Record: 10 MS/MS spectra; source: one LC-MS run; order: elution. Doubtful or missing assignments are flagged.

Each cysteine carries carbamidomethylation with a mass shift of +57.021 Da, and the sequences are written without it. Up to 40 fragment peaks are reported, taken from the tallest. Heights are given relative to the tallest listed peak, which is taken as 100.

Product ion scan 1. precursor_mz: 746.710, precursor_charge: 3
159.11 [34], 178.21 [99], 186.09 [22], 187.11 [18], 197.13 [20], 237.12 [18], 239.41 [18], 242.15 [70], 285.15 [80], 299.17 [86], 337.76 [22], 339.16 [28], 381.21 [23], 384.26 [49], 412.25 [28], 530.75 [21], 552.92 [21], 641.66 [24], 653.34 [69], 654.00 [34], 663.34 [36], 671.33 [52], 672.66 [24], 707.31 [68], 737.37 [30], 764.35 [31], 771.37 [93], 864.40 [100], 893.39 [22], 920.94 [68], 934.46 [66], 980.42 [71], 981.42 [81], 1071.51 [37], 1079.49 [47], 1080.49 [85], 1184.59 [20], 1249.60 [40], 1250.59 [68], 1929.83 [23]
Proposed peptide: VGQIIGEPMELHGLSSGAETGR
Probability correct: 90%
Calculated monoisotopic mass: 2237.1110 Da | Explained intensity: 35%
Peak labels: 285.15 (b3), 299.17 (int. GQI), 339.16 (y7(2+)), 381.21 (b4-NH3), 412.25 (int. GQII), 764.35 (y8), 771.37 (y15(2+)), 864.40 (y17(2+)), 920.94 (y18(2+)), 934.46 (y10), 1071.51 (y11)

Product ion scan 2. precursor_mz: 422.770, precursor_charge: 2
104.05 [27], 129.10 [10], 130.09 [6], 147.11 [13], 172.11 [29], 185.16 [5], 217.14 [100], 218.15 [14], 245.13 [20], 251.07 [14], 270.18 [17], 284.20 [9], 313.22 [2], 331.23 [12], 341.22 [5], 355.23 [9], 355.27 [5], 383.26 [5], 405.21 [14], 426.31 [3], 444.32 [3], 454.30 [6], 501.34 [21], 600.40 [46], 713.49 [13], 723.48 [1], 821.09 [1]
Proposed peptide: MLVGLLAK
Probability correct: 99%
Calculated monoisotopic mass: 843.5252 Da | Explained intensity: 80%
Peak labels: 104.05 (imm M), 129.10 (y1-H2O), 130.09 (y1-NH3), 147.11 (y1), 217.14 (a2), 218.15 (y2), 245.13 (b2), 270.18 (int. LVG), 284.20 (int. GLL), 313.22 (y3-H2O), 331.23 (y3), 355.23 (int. GLLA), 383.26 (int. LVGL), 426.31 (y4-H2O), 444.32 (y4), 501.34 (y5), 600.40 (y6), 713.49 (y7)

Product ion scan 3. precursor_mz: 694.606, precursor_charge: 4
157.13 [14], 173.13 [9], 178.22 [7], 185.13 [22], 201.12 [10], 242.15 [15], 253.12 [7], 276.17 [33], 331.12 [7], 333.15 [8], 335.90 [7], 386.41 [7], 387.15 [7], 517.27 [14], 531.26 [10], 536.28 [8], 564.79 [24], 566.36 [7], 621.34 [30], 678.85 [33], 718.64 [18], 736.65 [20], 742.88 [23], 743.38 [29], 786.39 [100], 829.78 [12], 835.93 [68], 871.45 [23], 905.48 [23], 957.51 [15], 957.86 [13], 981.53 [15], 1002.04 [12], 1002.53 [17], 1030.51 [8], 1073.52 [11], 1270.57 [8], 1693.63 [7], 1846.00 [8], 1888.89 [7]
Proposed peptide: LAFNAISTDTAVSQDLGVIGRDNQNR
Probability correct: 90%
Calculated monoisotopic mass: 2774.3947 Da | Explained intensity: 62%
Peak labels: 157.13 (a2), 173.13 (int. IS-CO), 185.13 (b2), 201.12 (int. IS), 331.12 (int. SQD), 333.15 (int. AFN), 517.27 (b5), 531.26 (y4), 536.28 (y9(2+)), 564.79 (y10(2+)), 621.34 (y11(2+)), 678.85 (y12(2+)), 742.88 (y13(2+)), 743.38 (y13(2+) M+1), 786.39 (y14(2+)), 835.93 (y15(2+)), 871.45 (y16(2+)), 1073.52 (y20(2+))

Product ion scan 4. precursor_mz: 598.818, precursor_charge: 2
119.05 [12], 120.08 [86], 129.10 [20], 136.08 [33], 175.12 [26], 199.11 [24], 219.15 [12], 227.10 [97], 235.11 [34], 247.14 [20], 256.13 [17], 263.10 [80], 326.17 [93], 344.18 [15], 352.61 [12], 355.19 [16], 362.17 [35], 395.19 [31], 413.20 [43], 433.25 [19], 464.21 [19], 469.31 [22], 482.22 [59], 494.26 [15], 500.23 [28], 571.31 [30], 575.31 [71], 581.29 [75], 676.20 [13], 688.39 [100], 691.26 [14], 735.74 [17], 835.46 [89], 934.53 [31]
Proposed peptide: FDVFLTEVAR
Probability correct: 99%
Calculated monoisotopic mass: 1195.6237 Da | Explained intensity: 53%
Peak labels: 120.08 (imm F), 175.12 (y1), 219.15 (int. VF-CO), 235.11 (a2), 247.14 (int. VF), 263.10 (b2), 326.17 (int. LTE-H2O), 344.18 (int. LTE), 362.17 (b3), 575.31 (y5), 688.39 (y6), 835.46 (y7), 934.53 (y8)

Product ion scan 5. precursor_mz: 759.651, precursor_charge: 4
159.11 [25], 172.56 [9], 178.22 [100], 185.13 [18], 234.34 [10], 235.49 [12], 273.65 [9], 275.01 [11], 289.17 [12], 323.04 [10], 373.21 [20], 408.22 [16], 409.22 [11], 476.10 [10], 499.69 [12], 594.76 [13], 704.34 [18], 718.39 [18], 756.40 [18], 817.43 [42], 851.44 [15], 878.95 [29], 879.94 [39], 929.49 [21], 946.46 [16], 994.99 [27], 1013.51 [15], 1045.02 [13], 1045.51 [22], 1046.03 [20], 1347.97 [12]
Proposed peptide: VYRDALPMLTSTQKWESVLLTETPEK
Probability correct: 60%
Peak labels: 373.21 (y3), 408.22 (b7(2+)), 409.22 (y7(2+)), 704.34 (y6), 718.39 (b6), 817.43 (y7), 929.49 (y16-H2O(2+)), 994.99 (b17-H2O(2+)), 1045.02 (b18-NH3(2+))

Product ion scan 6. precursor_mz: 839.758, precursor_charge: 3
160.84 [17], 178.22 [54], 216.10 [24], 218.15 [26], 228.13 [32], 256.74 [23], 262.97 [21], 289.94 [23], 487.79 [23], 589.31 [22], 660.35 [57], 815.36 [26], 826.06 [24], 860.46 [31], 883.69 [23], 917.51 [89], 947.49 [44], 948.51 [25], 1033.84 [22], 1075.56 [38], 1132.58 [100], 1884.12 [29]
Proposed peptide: TAEEIAAEQSELLGGASTVAELEAK
Probability correct: 90%
Calculated monoisotopic mass: 2516.2494 Da | Explained intensity: 52%
Peak labels: 216.10 (int. QS), 218.15 (y2), 228.13 (int. LGG), 589.31 (y5), 660.35 (y6), 815.36 (b8), 860.46 (y8), 947.49 (y9), 1075.56 (y11), 1132.58 (y12)

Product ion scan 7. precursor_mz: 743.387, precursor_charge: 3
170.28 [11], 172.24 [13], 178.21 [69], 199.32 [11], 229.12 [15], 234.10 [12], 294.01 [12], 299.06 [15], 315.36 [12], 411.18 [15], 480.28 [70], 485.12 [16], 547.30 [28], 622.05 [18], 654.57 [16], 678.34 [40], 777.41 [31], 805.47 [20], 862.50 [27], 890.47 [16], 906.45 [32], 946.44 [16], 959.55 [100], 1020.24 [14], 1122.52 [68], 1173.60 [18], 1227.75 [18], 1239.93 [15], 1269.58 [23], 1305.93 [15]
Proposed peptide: RYQVMVESEFPGELGVLFK
Probability correct: 90%
Calculated monoisotopic mass: 2227.1347 Da | Explained intensity: 58%
Peak labels: 229.12 (int. VE), 480.28 (y9(2+)), 547.30 (b4), 678.34 (b5), 777.41 (b6), 805.47 (y7), 862.50 (y8), 906.45 (b7), 959.55 (y9), 1122.52 (b9), 1269.58 (b10)

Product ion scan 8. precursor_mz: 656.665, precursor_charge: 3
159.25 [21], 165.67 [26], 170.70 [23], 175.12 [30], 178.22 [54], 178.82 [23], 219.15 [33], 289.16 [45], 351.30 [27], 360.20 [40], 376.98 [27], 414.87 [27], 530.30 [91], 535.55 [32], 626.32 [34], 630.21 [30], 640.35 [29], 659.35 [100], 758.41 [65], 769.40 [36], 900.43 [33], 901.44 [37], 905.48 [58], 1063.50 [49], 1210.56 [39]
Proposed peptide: SRPLWEMYFVEGLAGGR
Probability correct: 99%
Calculated monoisotopic mass: 1966.9724 Da | Explained intensity: 65%
Peak labels: 175.12 (y1), 289.16 (y3), 360.20 (y4), 530.30 (y6), 640.35 (b5), 659.35 (y7), 758.41 (y8), 769.40 (b6), 900.43 (b7), 901.44 (b7 M+1), 905.48 (y9), 1063.50 (b8), 1210.56 (b9)

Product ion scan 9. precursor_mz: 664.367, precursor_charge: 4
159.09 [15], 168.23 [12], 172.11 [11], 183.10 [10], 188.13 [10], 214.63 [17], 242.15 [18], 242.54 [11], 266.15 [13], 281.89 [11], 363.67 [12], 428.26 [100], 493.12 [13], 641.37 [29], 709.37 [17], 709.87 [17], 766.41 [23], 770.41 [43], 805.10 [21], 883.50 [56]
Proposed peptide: AGLPPATYFAGGKIQWILENVPGVR
Probability correct: 60%
Peak labels: 159.09 (imm W), 214.63 (y4(2+)), 242.15 (b3), 266.15 (int. PPA), 428.26 (y4), 641.37 (y6), 770.41 (y7), 805.10 (y22(3+)), 883.50 (y8)

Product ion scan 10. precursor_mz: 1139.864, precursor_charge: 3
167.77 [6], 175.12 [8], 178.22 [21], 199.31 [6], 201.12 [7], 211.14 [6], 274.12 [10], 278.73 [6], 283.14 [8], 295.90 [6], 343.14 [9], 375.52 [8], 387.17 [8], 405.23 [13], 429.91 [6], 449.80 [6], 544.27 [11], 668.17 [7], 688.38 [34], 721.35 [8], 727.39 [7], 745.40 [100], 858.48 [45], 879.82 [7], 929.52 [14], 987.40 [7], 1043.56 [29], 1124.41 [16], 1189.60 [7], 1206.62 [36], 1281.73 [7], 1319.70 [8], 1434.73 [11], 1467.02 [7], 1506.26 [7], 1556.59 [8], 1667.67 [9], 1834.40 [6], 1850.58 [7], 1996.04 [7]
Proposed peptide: MAASAPDAETHQDDDPLFADIYNAIGPSVMVR
Probability correct: 90%
Calculated monoisotopic mass: 3416.5653 Da | Explained intensity: 65%
Peak labels: 175.12 (y1), 211.14 (int. PL), 274.12 (b3), 343.14 (b4-H2O), 405.23 (y3), 544.27 (int. PLFAD), 688.38 (y6), 727.39 (y7-H2O), 745.40 (y7), 858.48 (y8), 929.52 (y9), 1043.56 (y10), 1189.60 (y11-NH3), 1206.62 (y11), 1319.70 (y12), 1434.73 (y13)

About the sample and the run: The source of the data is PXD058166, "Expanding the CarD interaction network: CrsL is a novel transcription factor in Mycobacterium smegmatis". This sample is of Mycolicibacterium smegmatis origin. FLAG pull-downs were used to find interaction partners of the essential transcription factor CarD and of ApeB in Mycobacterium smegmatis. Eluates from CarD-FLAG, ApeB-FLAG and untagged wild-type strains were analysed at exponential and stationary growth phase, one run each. Sample details: material: cells; genotype: ApeB-FLAG; treatment: anhydrotetracycline induction; dose: 10 ng/mL anhydrotetracycline; time: stationary phase (24 h); medium: Middlebrook 7H9 with 0.2% glycerol and 0.05% Tween 80; extract: anti-FLAG immunoprecipitation eluate. The protease here was trypsin. Fragmentation was carried out by HCD, with Orbitrap Fusion Lumos as the instrument.